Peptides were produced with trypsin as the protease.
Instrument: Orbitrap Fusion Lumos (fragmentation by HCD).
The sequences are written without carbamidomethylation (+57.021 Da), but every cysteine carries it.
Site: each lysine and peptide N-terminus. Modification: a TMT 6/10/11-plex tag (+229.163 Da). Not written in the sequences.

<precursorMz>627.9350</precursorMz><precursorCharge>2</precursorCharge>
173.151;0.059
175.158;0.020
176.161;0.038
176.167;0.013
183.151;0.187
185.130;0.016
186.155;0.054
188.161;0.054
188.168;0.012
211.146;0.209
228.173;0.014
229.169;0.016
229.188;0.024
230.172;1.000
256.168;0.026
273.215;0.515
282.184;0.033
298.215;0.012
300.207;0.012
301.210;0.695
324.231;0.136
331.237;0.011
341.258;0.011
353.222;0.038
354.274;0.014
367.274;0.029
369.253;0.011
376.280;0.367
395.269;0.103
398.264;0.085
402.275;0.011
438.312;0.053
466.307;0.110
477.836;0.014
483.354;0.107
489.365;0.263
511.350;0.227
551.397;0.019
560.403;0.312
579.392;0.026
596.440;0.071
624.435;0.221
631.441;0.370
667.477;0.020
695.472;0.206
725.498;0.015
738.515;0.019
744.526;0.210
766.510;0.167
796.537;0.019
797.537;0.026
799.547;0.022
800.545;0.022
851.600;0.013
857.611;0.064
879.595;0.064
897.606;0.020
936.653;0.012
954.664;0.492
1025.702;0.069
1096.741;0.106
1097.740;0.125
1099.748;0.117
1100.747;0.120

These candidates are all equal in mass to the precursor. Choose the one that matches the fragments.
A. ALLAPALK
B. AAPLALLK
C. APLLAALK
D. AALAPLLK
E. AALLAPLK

APLLAALK, choice C.

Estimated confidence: 0.99
Identified fragments:
  230.172 cleaved tag
  301.210 b1
  273.215 a1
  954.664 y7
  631.441 y4
  376.280 y1
  560.403 y3
  489.365 y2
  511.350 b3
  624.435 b4
  744.526 y5
  211.146 int. PL
  695.472 b5
  183.151 int. PL-CO
  766.510 b6
  324.231 int. PLL
  466.307 int. PLLAA
  483.354 a3
  395.269 int. PLLA
  398.264 b2
  596.440 a4
  857.611 y6
  879.595 b7
  256.168 int. LAA
  579.392 int. PLLAAL
  667.477 a5
  738.515 a6
  185.130 int. LA
  477.836 y7++
  851.600 a7
  298.215 int. LLA
  369.253 int. LLAA